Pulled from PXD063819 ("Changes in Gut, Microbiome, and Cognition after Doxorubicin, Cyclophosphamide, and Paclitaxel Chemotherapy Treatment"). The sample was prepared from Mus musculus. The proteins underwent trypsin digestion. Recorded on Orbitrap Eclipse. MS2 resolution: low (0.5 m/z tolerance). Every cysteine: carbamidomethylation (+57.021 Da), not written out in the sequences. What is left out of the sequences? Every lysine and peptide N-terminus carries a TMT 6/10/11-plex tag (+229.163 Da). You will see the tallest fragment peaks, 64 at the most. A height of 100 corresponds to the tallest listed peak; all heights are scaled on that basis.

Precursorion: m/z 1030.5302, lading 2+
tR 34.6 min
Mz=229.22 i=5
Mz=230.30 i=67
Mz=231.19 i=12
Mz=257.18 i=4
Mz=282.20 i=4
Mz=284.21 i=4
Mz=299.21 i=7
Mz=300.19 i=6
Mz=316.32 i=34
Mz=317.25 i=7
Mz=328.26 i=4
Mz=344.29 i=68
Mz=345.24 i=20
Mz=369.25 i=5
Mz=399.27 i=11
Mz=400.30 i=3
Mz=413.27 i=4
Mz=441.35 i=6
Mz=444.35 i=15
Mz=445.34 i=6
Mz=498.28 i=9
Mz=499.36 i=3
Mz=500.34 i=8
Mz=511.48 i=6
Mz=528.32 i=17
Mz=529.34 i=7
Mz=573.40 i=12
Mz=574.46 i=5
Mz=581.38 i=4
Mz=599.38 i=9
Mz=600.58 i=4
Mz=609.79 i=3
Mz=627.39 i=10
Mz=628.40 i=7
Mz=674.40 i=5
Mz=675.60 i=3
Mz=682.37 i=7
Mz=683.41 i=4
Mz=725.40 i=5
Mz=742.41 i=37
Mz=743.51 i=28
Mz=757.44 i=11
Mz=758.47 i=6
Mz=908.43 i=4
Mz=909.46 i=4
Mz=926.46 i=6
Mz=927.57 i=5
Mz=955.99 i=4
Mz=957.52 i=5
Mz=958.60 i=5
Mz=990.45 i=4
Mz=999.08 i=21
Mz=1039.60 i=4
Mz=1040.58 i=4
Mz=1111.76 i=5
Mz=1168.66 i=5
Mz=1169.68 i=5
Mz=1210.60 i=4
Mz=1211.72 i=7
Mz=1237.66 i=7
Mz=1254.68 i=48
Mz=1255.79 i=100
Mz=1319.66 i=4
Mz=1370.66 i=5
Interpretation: NPSVDPSLAEM[+15.9949]TEVAVR (confident)
PTMs: oxidation on M11; Calculated mass: 2059.0459 Da; Share of listed intensity explained: 39%; Bond coverage: 11 of 16; From protein: Alkaline phosphatase (Alpi, F8VPQ6); Residues: 301-317; Taxon: Mus musculus; Neutral mass: 2059.046 Da; Residues the ladder does not order: P6-S7, A9-M11, A15-R17
Peaks accounted for: y3 (345.24) | y4 (444.35) | y5 (573.40) | y6 (674.40) | b1 (344.29) | b2 (441.35) | b3 (528.32) | b4 (627.39) | b5 (742.41) | b7 (926.46) | b8 (1039.60) | y2-NH3 (257.18) | y3-NH3 (328.26) | b5-NH3 (725.40) | b7-H2O (908.43) | a1 (316.32) | a2 (413.27) | a3 (500.34) | a4 (599.38) | a10 (1211.72) | y4 isotope (445.34) | b3 isotope (529.34) | y5 isotope (574.46)